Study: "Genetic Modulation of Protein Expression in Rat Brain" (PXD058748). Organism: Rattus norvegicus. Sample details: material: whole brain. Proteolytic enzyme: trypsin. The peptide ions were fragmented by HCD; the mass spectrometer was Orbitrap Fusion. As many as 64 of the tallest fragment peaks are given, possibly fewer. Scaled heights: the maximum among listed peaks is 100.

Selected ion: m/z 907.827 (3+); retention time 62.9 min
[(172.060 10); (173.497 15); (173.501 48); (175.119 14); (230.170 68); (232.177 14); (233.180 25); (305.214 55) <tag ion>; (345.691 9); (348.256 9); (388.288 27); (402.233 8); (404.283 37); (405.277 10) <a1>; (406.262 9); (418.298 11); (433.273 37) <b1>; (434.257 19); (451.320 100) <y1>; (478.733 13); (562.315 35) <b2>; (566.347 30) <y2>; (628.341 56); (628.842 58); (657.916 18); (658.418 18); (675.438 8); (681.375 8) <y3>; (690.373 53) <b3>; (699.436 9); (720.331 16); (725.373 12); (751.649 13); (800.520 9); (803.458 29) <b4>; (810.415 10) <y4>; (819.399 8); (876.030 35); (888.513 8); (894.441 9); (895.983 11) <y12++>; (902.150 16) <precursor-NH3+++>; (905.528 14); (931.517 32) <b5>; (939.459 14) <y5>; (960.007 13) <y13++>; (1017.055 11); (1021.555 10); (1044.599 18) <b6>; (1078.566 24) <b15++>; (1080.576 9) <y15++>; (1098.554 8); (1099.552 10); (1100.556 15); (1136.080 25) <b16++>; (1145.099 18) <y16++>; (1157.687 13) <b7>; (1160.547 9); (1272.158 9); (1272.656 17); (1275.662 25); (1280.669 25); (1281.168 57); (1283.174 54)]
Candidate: (+304.21)-QEQLQLINNQLREEDDK(+304.21) - firm, 99%
PTMs: a TMTpro tag on the N-terminus and a TMTpro tag on K17 | Molecular formula: C103[13C]14H195N29[15N]4O40 | Calculated monoisotopic mass: 2720.4590 Da | Explained intensity: 39% | Bonds covered: 12 of 16 | From protein: LIM and calponin homology domains 1 (Limch1, A0A8I5XVC5) | Location: 797-813 | Taxon: Rattus norvegicus | Measured neutral mass: 2720.459 Da | Residues the ladder does not order: N8-R12